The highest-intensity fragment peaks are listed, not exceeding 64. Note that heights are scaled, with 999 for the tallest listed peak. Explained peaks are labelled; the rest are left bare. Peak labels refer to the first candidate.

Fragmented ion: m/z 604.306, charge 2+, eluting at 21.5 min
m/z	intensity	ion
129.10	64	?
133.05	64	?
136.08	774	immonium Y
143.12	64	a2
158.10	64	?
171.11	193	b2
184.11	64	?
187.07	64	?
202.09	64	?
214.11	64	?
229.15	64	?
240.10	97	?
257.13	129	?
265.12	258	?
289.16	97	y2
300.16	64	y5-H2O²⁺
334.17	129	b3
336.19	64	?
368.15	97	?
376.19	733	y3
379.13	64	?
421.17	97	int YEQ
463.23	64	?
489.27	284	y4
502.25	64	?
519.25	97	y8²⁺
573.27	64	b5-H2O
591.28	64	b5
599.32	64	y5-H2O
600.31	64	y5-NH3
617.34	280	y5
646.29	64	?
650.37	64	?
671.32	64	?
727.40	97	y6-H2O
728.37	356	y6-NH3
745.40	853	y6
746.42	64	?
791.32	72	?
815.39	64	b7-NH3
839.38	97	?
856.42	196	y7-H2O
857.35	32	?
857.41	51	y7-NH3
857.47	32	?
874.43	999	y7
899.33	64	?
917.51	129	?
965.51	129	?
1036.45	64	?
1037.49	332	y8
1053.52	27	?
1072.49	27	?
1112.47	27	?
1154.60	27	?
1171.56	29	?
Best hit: GLYEQQLSNR (very strong)
Chemical formula: C51H82N16O18
Calculated monoisotopic mass: 1206.5993 Da
Explained intensity: 72%
Bond coverage: 7 of 9
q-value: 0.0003
Protein: FGGY carbohydrate kinase domain-containing protein (LOC101515046, A0A1S2YPD8)
Location: 559-568
Order not fixed by the main ion series: G1-L2, N9-R10

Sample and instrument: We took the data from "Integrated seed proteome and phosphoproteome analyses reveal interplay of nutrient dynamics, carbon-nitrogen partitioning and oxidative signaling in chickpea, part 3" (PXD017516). Material from Cicer arietinum was analysed. Protease: trypsin. Spectra from TripleTOF 6600.